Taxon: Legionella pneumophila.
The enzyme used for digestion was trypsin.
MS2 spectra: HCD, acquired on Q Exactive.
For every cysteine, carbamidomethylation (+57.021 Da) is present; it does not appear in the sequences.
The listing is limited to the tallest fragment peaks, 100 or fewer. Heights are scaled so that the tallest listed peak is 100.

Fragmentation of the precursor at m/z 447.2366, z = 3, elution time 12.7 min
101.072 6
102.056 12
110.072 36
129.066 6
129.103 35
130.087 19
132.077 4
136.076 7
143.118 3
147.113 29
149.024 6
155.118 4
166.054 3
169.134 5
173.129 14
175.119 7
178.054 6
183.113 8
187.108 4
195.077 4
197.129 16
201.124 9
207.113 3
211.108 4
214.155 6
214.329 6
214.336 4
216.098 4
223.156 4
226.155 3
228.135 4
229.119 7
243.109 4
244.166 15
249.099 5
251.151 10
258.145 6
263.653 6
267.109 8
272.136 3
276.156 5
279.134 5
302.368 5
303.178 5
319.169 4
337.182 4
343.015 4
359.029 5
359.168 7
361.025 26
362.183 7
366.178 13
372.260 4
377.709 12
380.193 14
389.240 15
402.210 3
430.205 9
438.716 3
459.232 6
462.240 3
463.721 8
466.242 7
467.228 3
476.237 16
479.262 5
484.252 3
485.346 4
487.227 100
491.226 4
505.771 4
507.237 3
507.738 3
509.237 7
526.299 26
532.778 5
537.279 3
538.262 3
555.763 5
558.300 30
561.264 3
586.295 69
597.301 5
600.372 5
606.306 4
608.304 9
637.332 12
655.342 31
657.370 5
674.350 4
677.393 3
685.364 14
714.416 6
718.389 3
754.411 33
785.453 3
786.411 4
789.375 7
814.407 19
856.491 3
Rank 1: RDSAGVVEHLEK (99%)
PTMs: none
Elemental formula: C56H94N18O20
Precursor neutral mass: 1338.688 Da
Termini: one end was not made by the enzyme
Fragment matches: 147.113 y1+; 276.156 y2+; 389.240 y3+; 526.299 y4+; 263.653 y4++; 655.342 y5+; 754.411 y6+; 377.709 y6++; 272.136 b2+; 359.168 b3+; 430.205 b4+; 487.227 b5+; 586.295 b6+; 685.364 b7+; 814.407 b8+; 476.237 b9++; 532.778 b10++; 597.301 b11++; 129.103 y1-H2O+; 130.087 y1-NH3+; 258.145 y2-H2O+; 637.332 y5-H2O+; 319.169 y5-H2O++; 467.228 b9-H2O++; 402.210 a4+; 459.232 a5+; 558.300 a6+; 657.370 a7+; 786.411 a8+; 101.072 AG-CO internal; 129.066 AG internal; 201.124 VE-CO internal; 211.108 VE-H2O internal; 216.098 SAG internal; 223.156 HL-CO internal; 228.135 AGV internal; 229.119 VE internal; 249.099 EH-H2O internal; 251.151 HL internal; 267.109 EH internal; 362.183 EHL-H2O internal; 366.178 VEH internal; 380.193 EHL internal; 479.262 VEHL internal; 509.237 EHLE internal; 102.056 Imm-E; 110.072 Imm-H